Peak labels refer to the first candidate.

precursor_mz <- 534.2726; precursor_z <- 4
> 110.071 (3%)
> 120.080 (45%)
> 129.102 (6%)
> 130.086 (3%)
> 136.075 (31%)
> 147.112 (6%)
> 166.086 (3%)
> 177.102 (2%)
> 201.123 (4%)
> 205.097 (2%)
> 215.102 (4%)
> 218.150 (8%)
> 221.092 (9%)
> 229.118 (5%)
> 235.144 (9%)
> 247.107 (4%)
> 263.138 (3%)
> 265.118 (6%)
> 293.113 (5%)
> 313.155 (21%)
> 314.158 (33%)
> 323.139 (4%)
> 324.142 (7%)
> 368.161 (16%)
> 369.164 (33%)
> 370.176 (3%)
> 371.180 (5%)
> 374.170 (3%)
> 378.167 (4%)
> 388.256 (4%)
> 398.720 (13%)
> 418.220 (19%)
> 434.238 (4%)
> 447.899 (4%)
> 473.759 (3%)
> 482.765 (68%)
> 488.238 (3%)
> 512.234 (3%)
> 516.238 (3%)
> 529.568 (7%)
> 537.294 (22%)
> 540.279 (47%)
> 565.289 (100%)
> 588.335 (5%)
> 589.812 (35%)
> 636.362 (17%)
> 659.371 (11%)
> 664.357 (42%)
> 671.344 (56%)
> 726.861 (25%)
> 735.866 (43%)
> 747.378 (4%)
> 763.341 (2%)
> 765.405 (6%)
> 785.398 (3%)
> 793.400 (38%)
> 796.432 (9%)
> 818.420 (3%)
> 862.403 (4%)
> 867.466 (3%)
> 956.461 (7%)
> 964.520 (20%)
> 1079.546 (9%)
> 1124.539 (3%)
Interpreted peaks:
* 147.112 = y1
* 218.150 = y2
* 388.256 = y4
* 588.335 = y6
* 659.371 = y7
* 796.432 = y8
* 398.720 = y8(2+)
* 867.466 = y9
* 434.238 = y9(2+)
* 964.520 = y10
* 482.765 = y10(2+)
* 1079.546 = y11
* 540.279 = y11(2+)
* 589.812 = y12(2+)
* 671.344 = y13(2+)
* 447.899 = y13(3+)
* 735.866 = y14(2+)
* 785.398 = y15(2+)
* 418.220 = b4
* 565.289 = b5
* 664.357 = b6
* 793.400 = b7
* 956.461 = b8
* 129.102 = y1-18
* 130.086 = y1-17
* 201.123 = y2-17
* 473.759 = y10-18(2+)
* 726.861 = y14-18(2+)
* 537.294 = a5
* 636.362 = a6
* 765.405 = a7
* 177.102 = int(GF-28)
* 205.097 = int(GF)
* 215.102 = int(VD)
* 229.118 = int(VE)
* 235.144 = int(YV-28)
* 263.138 = int(YV)
* 265.118 = int(EY-28)
* 293.113 = int(EY)
* 378.167 = int(YVD)
* 110.071 = immonium H
* 120.080 = immonium F
* 136.075 = immonium Y
Candidate peptides:
#1 RGFGFVEYVDPAHAAEAVAK (prob. 99%)
Mods: none
Backbone bonds with an ion: 14 of 19
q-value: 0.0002
Stretches of unproven order: R1-G4, A15-E16, A17-V18

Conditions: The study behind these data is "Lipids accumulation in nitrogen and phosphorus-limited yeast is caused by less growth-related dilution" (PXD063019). Species listed for the study: Yarrowia lipolytica and Rhodotorula toruloides. Recorded for this sample: strain: IFO0880; material: cells; method: label-free data-dependent acquisition, Orbitrap Fusion Lumos. Proteolysis: trypsin. MS/MS fragmentation: HCD.